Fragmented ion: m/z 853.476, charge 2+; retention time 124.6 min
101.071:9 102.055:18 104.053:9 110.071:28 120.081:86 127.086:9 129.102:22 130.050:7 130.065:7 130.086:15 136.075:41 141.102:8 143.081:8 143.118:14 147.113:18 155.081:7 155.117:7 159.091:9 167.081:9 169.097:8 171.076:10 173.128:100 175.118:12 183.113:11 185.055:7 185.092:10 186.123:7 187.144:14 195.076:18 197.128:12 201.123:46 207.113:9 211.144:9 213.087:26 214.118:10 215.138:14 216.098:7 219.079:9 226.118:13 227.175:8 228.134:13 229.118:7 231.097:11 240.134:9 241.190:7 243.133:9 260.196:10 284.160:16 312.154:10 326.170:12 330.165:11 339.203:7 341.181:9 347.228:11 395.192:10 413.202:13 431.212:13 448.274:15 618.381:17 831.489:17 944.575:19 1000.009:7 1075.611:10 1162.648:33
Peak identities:
147.113  y1+ +K
260.196  y2+ +L
347.228  y3+ +S
448.274  y4+ +T
618.381  y6+ +GL
831.489  y8+ +NV
944.575  y9+ +I
1075.611  y10+ +M
1162.648  y11+ +S
201.123  b2+ +SL
330.165  b3+ +E
431.212  b4+ +T
129.102  y1-H2O+
130.086  y1-NH3+
183.113  b2-H2O+
312.154  b3-H2O+
413.202  b4-H2O+
173.128  a2+
102.055  imm. E
104.053  imm. M
Proposed sequence: SLETLSMINVGLTSLK - very strong
PTMs: none | Matched intensity: 42% | Bonds covered: 12 of 15 | Neutral mass: 1704.937 Da | Residues whose order the peaks leave open: S1-L2, N9-V10, G11-L12

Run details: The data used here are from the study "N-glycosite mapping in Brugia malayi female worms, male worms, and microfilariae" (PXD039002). The biological source of the sample is Brugia malayi. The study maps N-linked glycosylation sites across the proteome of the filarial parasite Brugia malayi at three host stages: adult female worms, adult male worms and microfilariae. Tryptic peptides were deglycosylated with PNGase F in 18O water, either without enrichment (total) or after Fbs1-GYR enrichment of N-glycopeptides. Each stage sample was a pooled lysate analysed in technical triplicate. Digestion protease: trypsin. MS/MS on Q Exactive, fragmentation by HCD.